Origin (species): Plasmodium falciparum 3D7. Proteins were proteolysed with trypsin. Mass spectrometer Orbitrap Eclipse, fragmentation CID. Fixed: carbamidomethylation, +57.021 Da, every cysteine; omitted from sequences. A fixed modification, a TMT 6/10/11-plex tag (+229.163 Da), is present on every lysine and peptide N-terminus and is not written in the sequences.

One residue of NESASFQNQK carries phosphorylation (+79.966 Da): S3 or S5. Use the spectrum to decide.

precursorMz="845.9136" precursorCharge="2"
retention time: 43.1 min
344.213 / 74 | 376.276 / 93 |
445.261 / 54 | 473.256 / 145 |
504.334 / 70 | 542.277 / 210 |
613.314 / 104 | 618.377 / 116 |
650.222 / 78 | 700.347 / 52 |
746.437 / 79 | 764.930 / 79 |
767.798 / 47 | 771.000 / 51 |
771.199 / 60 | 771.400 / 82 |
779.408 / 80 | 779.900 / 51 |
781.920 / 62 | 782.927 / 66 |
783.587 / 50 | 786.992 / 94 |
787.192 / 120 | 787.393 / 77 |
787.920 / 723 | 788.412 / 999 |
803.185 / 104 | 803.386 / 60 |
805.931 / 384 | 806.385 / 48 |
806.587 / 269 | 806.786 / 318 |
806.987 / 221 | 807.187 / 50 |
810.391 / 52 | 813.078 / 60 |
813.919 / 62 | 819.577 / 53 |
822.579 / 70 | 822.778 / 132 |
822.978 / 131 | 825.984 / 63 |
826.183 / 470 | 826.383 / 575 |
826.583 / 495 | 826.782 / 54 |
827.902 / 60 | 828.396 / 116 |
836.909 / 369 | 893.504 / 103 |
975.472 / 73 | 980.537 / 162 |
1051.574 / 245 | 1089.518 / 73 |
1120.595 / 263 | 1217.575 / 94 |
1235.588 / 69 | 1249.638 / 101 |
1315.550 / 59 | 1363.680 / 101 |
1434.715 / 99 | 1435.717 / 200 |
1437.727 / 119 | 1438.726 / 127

S3 bears the modification, and the peptide is NES(ph)ASFQNQK. Modification at S3 explains y_6 at 980.537 and y_7 at 1051.574; modification at S5 does not.

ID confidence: high
Peak assignments: 344.213 = b_1; 376.276 = y_1; 445.261 = a_2; 473.256 = b_2; 504.334 = y_2; 542.277 = b_3-H3PO4; 613.314 = b_4-H3PO4; 618.377 = y_3; 700.347 = b_5-H3PO4; 746.437 = y_4; 836.909 = prec-H2O^2; 893.504 = y_5; 975.472 = b_7-H3PO4; 980.537 = y_6; 1051.574 = y_7; 1089.518 = b_8-H3PO4; 1120.595 = y_8-H3PO4; 1217.575 = b_9-H3PO4; 1249.638 = y_9-H3PO4; 1315.550 = b_9